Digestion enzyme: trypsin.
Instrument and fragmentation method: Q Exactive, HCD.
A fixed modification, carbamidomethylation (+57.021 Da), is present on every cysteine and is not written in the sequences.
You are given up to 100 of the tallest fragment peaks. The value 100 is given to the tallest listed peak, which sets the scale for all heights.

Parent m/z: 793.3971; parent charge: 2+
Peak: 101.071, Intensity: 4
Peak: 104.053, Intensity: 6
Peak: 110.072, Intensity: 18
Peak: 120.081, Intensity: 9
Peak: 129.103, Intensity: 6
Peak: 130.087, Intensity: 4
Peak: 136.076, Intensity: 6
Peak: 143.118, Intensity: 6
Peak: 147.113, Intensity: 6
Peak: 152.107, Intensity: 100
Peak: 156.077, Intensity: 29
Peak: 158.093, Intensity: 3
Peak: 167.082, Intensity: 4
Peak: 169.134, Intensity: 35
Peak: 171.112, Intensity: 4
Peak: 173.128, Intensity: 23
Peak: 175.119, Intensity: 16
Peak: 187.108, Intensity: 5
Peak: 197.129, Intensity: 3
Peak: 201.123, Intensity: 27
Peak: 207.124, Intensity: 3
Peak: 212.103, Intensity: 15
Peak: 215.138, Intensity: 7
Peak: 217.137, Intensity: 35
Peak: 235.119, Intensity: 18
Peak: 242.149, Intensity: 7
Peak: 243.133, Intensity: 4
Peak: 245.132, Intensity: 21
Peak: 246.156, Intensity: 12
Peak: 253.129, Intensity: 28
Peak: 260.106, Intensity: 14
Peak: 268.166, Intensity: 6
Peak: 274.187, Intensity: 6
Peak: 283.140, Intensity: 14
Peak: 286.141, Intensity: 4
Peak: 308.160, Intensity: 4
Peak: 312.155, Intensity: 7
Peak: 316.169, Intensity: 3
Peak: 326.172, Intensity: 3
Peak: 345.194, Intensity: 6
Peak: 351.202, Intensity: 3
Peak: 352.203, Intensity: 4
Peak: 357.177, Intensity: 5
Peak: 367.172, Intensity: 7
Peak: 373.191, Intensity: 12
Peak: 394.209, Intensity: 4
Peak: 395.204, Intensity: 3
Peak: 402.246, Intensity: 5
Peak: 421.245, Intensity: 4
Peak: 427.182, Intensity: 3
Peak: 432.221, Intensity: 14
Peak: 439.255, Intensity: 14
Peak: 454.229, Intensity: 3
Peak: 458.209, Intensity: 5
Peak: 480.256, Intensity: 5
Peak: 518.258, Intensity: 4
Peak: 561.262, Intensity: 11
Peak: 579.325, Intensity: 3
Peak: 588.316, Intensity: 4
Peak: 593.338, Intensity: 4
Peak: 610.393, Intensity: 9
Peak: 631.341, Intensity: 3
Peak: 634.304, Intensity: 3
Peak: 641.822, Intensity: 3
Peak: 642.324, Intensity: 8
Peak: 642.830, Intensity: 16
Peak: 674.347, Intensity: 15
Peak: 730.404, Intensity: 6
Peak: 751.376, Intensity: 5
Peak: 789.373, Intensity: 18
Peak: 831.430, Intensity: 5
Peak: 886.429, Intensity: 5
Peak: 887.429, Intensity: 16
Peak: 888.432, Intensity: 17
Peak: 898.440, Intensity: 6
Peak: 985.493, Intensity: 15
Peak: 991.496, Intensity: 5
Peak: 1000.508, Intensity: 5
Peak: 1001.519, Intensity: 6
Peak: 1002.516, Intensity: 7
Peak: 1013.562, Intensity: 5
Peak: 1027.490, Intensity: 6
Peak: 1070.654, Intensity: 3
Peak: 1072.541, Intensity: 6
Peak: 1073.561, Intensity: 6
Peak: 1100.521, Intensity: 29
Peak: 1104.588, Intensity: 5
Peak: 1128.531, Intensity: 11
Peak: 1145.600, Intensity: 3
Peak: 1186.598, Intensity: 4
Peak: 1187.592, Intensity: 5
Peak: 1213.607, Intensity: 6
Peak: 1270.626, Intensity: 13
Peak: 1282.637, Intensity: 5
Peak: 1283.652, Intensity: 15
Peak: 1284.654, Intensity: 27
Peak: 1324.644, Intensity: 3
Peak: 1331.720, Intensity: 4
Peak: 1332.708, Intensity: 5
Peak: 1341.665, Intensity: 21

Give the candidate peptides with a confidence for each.
#1 IMAGIDK[Crotonyl]DIEGEAR, probability 0.90

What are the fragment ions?
ion	m/z
y1 +R	175.12
y2 +A	246.16
y4 +GE	432.22
y5 +E	561.26
y6 +I	674.35
y7 +D	789.37
y8 +K[Crotonyl]	985.49
y9 +D	1100.52
y10 +I	1213.61
y11 +G	1270.63
y12 +A	1341.67
b2 +IM	245.13
b3 +A	316.17
b4 +G	373.19
y1-NH3	158.09
y12-NH3	1324.64
a2	217.14
a4	345.19
AGI internal	242.15
MAG internal	260.11
GID internal	286.14
AGID internal	357.18
DK[Crotonyl]D internal	427.18
imm. M	104.05